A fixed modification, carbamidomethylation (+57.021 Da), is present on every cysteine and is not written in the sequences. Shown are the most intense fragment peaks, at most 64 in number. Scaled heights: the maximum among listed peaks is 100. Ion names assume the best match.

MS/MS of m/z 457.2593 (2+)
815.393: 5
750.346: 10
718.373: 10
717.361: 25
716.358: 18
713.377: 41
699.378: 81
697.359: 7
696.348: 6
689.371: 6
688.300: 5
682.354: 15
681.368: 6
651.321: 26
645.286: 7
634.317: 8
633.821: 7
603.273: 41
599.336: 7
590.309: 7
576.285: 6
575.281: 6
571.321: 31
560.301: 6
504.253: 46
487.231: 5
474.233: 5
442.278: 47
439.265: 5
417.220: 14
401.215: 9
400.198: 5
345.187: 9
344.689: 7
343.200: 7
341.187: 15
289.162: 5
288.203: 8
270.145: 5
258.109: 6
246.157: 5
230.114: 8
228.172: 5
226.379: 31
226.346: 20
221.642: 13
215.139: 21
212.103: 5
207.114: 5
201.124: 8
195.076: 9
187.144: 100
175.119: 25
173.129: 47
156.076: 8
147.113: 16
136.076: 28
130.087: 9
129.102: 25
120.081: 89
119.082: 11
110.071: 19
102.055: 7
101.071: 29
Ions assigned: y1+ +R = 175.12; y2+ +A = 246.16; y4+ +PV = 442.28; y4++ = 221.64; y5+ +E = 571.32; y6+ +Q = 699.38; b2+ +TL = 215.14; b3+ +Q = 343.20; y6-H2O+ = 681.37; y6-NH3+ = 682.35; y6-H2O++ = 341.19; a2+ = 187.14; Imm-Q = 101.07; Imm-E = 102.06
Peptide candidates: {"TLQEPVAR": "secure"}
Modified residues: none; Formula: C39H68N12O13; Calculated monoisotopic mass: 912.5029 Da; Share of listed intensity explained: 36%; Cleavages seen: 5 of 7; Measured neutral mass: 912.504 Da; Order taken from the database: T1-L2, P5-V6

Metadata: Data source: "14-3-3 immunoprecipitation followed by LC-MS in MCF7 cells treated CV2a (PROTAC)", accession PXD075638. Sample source (organism): Homo sapiens. Sample conditions: strain: MCF7; material: cells; extract: pan-14-3-3 immunoprecipitation. The digestion used trypsin. The peptide ions were fragmented by HCD; the mass spectrometer was Orbitrap Exploris 480.